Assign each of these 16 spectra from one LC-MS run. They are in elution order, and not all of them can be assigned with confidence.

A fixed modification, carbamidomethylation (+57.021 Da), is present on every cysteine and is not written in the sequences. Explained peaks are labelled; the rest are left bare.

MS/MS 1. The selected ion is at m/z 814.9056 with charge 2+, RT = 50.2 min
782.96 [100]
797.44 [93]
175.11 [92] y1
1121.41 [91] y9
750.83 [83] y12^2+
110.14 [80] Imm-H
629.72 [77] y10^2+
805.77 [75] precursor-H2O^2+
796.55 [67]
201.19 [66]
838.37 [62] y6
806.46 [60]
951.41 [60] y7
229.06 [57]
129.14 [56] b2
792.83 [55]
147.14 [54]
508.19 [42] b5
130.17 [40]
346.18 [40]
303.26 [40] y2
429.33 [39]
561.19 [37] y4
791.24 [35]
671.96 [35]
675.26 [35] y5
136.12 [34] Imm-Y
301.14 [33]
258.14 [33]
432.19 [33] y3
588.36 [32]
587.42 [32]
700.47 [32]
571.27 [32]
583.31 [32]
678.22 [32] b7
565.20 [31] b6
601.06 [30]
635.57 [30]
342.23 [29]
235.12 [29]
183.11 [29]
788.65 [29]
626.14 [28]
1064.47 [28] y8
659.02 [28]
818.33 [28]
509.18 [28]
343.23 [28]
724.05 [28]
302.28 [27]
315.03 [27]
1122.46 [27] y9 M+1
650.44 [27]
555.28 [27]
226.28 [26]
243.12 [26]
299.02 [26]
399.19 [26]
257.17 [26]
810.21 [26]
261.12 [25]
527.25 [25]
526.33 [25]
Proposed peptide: AGIEHGLLYNQ[Deamidated]EQR
Probability: 85%
Lower-ranked matches: AGIEHGLLYN[Deamidated]QEQR (5%)
Too few site-determining ions to place the modification firmly.
Backbone bonds with an ion: 11 of 13; Order not shown by the fragments: A1-G2, I3-E4

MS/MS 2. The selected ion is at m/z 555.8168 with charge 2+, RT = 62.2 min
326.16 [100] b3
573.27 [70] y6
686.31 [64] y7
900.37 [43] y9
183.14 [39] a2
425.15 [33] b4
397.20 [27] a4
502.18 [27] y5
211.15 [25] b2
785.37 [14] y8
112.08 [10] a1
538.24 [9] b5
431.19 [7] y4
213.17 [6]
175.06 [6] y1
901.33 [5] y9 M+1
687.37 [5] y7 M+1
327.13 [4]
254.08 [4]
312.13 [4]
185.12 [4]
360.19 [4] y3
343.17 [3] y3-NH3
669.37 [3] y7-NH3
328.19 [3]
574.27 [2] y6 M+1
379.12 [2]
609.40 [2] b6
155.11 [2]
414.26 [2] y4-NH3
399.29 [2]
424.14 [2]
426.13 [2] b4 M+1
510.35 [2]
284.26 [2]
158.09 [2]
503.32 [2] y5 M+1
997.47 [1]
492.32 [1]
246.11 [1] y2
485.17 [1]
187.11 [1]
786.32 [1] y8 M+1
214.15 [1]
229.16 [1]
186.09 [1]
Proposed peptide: [Delta:H(2)C(2)]-LADVLAAANAR
Probability: 85%
Backbone bonds with an ion: 9 of 10; Order not shown by the fragments: L1-A2

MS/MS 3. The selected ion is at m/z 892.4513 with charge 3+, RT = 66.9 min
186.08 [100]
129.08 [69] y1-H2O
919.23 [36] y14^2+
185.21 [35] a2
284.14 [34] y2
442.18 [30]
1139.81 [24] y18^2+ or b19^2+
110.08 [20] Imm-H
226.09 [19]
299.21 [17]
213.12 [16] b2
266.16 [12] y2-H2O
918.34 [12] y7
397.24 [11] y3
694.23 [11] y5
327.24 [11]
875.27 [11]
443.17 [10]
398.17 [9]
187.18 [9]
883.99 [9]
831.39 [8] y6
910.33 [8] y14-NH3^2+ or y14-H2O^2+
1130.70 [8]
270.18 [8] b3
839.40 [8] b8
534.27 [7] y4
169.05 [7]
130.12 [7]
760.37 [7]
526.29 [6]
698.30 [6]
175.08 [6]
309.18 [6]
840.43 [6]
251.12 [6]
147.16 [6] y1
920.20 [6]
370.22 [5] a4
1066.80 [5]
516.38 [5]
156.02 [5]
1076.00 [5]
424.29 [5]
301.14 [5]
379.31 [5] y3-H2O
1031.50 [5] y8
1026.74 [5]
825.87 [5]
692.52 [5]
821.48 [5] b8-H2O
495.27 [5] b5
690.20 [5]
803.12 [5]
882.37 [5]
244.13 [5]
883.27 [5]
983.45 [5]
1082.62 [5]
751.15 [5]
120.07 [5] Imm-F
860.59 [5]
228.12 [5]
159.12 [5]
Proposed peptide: VLGKPQTDPTLEW[Dioxidation]FLSHCHIHK
Probability: 80%

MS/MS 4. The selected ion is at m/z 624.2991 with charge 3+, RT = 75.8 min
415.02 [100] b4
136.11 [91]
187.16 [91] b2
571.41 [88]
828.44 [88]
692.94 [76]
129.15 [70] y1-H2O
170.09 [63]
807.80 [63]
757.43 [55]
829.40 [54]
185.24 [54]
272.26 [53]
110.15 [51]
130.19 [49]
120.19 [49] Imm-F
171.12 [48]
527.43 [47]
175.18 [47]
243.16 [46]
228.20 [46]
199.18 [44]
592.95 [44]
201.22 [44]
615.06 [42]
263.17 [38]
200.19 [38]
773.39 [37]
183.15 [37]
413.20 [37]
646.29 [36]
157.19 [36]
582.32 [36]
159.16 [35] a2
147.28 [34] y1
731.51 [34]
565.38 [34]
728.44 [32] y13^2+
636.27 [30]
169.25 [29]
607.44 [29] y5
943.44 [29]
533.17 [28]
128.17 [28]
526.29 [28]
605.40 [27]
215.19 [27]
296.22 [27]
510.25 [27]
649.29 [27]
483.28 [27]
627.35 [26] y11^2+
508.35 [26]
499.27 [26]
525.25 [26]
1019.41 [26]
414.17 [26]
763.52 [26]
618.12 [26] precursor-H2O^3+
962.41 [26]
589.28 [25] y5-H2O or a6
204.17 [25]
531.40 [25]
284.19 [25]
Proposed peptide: GEMPSDFDAKANEFIAK at M+1
Probability: 25%

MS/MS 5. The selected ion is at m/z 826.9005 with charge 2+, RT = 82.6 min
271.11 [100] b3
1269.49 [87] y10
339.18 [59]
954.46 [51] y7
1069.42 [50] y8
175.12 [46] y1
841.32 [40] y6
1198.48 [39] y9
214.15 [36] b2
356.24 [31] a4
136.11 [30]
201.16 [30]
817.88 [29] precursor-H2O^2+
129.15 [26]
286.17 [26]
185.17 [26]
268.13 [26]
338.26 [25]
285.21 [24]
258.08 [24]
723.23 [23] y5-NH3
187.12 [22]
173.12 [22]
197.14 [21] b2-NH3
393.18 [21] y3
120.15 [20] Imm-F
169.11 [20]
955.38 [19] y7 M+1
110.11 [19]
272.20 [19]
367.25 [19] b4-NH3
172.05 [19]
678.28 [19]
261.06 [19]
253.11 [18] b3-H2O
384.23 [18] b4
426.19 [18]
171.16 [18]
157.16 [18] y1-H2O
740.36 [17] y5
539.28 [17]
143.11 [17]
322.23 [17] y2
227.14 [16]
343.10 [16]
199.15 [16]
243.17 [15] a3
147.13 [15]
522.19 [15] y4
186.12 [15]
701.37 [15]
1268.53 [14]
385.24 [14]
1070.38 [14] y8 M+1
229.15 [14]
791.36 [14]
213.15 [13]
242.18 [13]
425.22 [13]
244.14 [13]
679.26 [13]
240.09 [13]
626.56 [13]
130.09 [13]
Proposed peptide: VNGIAEDLTW[Dioxidation]EAFR
Probability: 85%
Backbone bonds with an ion: 12 of 13; Order not shown by the fragments: V1-N2

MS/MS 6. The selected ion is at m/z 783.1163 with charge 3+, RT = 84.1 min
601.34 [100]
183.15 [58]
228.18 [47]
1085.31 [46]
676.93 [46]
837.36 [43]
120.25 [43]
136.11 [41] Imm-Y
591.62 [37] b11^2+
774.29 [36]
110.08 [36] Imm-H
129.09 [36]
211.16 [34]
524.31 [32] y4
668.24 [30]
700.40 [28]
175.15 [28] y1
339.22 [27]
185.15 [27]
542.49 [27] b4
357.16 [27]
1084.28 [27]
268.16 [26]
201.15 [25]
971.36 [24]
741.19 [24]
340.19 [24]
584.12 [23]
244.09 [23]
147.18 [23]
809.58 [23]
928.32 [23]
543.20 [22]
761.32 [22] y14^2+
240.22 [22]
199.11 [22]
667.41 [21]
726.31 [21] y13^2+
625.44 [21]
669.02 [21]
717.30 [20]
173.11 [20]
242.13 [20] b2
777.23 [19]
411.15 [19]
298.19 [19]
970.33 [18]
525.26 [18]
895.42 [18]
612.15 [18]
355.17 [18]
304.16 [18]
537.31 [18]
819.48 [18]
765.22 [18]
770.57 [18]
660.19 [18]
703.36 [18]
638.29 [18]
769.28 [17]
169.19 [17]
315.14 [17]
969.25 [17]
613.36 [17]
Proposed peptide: IKHYAVLAGIDSEKLSPHVLR at M+1
Probability: 98%
Backbone bonds with an ion: 7 of 20; Order not shown by the fragments: I1-K2, H3-Y4, A5-L7, G9-D11, S12-P17, H18-L20

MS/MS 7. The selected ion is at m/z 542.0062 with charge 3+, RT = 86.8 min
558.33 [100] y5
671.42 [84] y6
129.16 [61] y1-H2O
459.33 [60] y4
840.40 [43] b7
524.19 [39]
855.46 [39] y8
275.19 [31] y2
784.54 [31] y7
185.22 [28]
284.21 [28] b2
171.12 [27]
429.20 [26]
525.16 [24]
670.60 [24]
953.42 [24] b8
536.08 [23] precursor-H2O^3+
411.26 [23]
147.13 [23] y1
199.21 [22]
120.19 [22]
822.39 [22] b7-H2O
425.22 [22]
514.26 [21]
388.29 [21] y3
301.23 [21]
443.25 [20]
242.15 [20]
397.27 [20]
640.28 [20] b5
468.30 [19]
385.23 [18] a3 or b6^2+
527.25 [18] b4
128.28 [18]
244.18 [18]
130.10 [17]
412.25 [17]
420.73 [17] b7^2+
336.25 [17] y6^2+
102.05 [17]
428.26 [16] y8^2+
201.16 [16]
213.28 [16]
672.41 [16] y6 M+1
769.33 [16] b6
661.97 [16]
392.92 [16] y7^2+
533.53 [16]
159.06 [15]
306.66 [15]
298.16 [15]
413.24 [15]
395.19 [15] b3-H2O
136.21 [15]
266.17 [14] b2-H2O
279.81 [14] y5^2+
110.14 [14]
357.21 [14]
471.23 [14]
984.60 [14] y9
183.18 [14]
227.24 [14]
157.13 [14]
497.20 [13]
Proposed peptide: [Acetyl]-LKENLEALLVALKK
Probability: 85%
Backbone bonds with an ion: 11 of 13; Order not shown by the fragments: L1-K2, E3-N4

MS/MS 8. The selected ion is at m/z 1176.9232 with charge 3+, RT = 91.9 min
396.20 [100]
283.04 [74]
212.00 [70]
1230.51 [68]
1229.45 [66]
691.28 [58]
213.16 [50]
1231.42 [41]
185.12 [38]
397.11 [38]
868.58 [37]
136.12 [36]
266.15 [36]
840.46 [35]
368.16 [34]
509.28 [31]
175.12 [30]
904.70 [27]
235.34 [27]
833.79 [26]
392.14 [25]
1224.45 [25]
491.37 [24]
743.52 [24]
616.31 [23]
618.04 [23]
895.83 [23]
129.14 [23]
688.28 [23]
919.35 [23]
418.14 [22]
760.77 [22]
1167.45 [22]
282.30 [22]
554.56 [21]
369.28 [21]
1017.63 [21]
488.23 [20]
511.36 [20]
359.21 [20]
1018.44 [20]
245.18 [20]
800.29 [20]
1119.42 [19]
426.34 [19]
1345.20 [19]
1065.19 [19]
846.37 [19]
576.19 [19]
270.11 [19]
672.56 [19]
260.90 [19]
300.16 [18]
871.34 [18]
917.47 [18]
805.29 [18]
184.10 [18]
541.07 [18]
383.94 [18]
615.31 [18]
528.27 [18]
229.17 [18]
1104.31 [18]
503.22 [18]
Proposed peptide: not identified

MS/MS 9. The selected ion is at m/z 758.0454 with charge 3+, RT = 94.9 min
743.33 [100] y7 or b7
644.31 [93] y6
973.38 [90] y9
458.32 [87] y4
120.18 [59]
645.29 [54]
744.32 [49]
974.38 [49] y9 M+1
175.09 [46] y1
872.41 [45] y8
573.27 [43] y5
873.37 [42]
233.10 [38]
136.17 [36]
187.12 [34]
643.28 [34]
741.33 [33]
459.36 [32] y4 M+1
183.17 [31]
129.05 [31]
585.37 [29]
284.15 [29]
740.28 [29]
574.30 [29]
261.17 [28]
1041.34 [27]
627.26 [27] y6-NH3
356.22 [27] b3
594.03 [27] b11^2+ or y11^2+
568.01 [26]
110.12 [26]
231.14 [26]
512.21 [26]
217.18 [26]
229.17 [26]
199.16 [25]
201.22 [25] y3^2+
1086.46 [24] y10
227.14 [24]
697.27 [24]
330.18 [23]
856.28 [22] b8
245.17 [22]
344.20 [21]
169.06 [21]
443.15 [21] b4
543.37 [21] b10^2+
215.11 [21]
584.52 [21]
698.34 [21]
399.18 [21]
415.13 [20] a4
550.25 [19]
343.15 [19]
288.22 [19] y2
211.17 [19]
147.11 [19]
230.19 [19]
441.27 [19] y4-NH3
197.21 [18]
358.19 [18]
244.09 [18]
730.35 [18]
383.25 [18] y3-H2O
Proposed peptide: FAHSN[Deamidated]GQLNDTLTEVADGLLR
Probability: 75%
Lower-ranked matches: FAHSNGQ[Deamidated]LNDTLTEVADGLLR (10%); FAHSNGQLN[Deamidated]DTLTEVADGLLR (5%)
Too few site-determining ions to place the modification firmly.

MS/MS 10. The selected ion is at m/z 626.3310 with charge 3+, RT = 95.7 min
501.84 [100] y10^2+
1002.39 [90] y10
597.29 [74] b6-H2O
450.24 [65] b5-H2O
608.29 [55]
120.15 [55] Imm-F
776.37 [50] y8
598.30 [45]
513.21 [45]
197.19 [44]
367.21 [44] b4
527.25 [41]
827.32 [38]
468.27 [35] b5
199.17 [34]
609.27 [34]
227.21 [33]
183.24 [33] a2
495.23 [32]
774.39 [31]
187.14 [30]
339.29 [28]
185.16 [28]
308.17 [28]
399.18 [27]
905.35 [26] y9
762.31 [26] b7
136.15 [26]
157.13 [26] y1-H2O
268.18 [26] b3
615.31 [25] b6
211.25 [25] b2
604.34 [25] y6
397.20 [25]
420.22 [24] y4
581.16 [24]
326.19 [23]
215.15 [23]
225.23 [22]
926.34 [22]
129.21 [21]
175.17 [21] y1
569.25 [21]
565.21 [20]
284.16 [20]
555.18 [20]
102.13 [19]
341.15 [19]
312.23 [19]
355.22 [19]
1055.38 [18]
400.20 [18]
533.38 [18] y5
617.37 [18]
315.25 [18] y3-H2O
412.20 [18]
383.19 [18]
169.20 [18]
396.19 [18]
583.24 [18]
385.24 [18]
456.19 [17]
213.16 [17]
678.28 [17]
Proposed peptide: [Delta:H(2)C(2)]-ALGVTFFLPEGDAISASR
Probability: 90%
Backbone bonds with an ion: 13 of 17; Order not shown by the fragments: A1-L2, G11-D12, S15-S17

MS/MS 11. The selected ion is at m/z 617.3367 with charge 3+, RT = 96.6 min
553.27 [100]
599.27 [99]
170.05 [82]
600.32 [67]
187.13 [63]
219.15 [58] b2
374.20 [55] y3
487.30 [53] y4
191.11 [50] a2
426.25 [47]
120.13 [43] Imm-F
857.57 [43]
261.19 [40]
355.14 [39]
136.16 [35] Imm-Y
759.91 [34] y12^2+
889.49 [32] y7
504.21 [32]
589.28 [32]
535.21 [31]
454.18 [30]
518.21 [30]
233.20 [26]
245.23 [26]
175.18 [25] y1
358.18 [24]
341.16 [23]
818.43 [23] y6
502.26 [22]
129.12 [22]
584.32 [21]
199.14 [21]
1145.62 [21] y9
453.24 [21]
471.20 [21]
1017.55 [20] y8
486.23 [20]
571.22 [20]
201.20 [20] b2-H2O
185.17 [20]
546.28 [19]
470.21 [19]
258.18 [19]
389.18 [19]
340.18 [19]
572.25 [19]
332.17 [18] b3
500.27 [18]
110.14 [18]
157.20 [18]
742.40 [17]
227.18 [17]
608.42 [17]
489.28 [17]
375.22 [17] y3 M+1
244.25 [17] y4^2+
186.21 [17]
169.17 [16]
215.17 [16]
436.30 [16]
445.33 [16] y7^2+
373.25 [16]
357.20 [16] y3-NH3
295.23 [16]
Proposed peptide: AFIPYIQQAW[Dioxidation]ILAQR
Probability: 90%
Backbone bonds with an ion: 9 of 14; Order not shown by the fragments: A1-F2, P4-I6, W10-I11, A13-Q14

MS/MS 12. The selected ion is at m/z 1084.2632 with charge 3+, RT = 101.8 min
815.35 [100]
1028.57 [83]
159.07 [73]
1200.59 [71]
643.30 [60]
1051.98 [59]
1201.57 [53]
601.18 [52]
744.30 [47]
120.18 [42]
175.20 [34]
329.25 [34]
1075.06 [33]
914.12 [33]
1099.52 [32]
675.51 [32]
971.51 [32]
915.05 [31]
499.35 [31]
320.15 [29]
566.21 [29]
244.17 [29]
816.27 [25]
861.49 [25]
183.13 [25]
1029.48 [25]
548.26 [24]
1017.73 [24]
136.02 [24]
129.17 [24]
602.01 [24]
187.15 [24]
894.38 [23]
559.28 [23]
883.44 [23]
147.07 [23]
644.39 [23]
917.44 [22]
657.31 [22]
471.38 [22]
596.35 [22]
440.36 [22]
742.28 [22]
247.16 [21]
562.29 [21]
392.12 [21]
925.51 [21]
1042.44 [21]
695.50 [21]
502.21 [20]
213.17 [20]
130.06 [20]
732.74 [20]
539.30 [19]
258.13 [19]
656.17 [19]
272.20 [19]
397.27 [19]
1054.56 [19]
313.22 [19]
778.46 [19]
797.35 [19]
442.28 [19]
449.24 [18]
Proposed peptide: no reliable match

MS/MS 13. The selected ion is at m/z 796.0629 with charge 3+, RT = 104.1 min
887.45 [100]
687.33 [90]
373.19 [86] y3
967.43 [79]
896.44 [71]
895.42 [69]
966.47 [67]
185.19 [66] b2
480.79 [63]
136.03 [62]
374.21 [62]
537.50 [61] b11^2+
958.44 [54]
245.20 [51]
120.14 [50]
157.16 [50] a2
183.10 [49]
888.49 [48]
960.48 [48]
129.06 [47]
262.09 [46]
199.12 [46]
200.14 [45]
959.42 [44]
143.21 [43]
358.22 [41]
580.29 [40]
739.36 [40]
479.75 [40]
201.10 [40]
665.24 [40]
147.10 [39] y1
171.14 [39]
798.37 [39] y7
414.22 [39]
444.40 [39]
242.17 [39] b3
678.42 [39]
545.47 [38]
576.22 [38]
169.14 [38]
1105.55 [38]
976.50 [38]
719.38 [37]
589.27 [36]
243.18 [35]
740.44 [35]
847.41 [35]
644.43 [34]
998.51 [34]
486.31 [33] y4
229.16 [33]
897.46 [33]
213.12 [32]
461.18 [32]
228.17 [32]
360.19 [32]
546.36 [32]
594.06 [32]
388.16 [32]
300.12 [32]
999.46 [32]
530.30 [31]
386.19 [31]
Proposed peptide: IAGASMSCHSASGNKKPTNLEPK at M+1
Probability: 50%

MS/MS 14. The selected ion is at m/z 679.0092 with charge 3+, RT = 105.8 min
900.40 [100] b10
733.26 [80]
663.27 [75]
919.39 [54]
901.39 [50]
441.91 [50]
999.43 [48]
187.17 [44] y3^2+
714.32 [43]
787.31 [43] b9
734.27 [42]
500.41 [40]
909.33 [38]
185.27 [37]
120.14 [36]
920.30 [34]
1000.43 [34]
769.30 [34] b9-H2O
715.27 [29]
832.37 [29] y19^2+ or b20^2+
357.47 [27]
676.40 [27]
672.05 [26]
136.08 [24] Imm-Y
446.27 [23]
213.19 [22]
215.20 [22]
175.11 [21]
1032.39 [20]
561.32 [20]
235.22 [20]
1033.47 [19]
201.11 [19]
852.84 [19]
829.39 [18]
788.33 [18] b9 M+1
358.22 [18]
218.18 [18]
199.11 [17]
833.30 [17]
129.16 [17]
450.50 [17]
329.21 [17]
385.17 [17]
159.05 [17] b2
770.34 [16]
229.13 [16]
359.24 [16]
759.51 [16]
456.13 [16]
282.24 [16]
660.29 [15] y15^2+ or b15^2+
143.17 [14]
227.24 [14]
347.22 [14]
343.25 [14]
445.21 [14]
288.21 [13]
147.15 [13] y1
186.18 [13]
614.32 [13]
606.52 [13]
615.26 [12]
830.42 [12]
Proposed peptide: GTVNATTAALAYAGGGAGSAPEK
Probability: 85%
Backbone bonds with an ion: 5 of 22; Order not shown by the fragments: G1-T2, V3-A9, A11-A20, P21-E22

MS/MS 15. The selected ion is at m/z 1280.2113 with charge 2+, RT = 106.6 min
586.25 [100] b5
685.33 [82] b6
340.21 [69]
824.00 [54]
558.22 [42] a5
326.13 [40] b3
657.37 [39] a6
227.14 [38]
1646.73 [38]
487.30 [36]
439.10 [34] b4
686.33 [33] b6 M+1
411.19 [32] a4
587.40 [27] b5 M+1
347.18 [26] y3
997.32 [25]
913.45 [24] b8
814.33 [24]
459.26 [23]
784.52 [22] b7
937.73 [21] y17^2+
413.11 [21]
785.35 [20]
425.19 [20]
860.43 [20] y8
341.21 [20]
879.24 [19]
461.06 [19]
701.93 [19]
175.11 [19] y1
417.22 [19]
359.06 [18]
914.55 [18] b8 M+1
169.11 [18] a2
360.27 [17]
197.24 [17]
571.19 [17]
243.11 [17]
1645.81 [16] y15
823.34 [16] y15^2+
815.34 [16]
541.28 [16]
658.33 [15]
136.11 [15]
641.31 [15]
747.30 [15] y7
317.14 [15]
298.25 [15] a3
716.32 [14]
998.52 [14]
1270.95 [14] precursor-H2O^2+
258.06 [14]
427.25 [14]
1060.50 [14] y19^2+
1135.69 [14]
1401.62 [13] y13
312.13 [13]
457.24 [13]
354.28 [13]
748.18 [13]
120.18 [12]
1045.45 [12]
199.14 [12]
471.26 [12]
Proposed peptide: VPELFVVEPFPAVHHLVSTITAR at M+1
Probability: 99%
Backbone bonds with an ion: 11 of 22; Order not shown by the fragments: V1-E3, P9-F10, P11-H15, V17-I20, T21-A22

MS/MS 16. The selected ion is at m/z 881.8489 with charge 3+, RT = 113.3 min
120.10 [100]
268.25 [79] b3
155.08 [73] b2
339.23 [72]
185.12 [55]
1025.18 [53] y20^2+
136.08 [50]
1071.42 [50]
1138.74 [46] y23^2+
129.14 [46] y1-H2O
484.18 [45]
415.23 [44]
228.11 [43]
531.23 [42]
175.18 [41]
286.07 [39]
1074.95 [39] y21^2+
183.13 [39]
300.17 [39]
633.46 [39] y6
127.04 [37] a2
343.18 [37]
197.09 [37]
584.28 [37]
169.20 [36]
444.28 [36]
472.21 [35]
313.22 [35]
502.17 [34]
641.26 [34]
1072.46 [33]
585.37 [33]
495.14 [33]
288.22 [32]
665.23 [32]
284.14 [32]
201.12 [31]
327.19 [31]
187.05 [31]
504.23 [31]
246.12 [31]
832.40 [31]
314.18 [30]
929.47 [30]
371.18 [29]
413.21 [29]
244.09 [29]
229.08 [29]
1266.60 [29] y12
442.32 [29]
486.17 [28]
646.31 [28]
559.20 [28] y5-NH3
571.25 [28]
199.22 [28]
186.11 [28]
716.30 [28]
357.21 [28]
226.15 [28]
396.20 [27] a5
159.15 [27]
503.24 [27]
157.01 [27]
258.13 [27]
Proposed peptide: GPLVGAVVTAAVILDPARPIVGLNDSK at M+1
Probability: 70%

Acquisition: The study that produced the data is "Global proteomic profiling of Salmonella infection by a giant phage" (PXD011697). The sample was obtained from Salmonella phage SPN3US. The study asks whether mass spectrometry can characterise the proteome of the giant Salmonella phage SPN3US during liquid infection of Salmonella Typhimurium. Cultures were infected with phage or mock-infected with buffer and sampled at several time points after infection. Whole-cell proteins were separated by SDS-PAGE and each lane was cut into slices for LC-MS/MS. Sample details: material: cells; medium: M9CA medium with glucose. Proteolysis: trypsin. These spectra were measured on Orbitrap Fusion Lumos. MS2 resolution: low (0.5 m/z tolerance).